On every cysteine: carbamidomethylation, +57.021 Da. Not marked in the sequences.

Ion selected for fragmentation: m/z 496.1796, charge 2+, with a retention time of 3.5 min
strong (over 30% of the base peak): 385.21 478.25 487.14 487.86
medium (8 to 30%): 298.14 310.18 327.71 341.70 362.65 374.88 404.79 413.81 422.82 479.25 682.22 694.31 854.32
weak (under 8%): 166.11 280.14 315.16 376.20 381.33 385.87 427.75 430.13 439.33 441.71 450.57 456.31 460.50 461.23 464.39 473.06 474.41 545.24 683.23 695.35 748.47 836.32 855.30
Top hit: HCSCHSGF
Est. probability: 99%
Molecular formula: C39H54N14O13S2
Mass error: +1.0 ppm
Backbone bonds with an ion: 6 of 7
From protein: Growth arrest-specific protein 6 (GAS6, Q14393)
Protein positions: 179-186
Neutral mass: 990.345 Da
Peaks accounted for:
- y_1, 166.11
- b_2-H2O, 280.14
- b_2, 298.14
- y_3, 310.18
- b_5^2, 341.70
- b_3, 385.21
- b_7-H2O^2, 404.79
- b_7^2, 413.81
- y_7^2, 427.75
- parent-H2O^2, 487.14
- b_4, 545.24
- b_5, 682.22
- b_5 13C, 683.23
- y_6, 694.31
- y_6 13C, 695.35
- y_7-H2O, 836.32
- y_7, 854.32
- y_7 13C, 855.30

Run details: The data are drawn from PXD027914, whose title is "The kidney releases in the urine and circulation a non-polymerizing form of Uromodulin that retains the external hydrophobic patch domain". The material is from Homo sapiens. Sample conditions: method: Orbitrap Fusion Lumos, chymotrypsin digest, CID. The proteins underwent chymotrypsin digestion. Fragmentation used: CID. Low-resolution MS/MS; allow 0.5 m/z on fragment masses.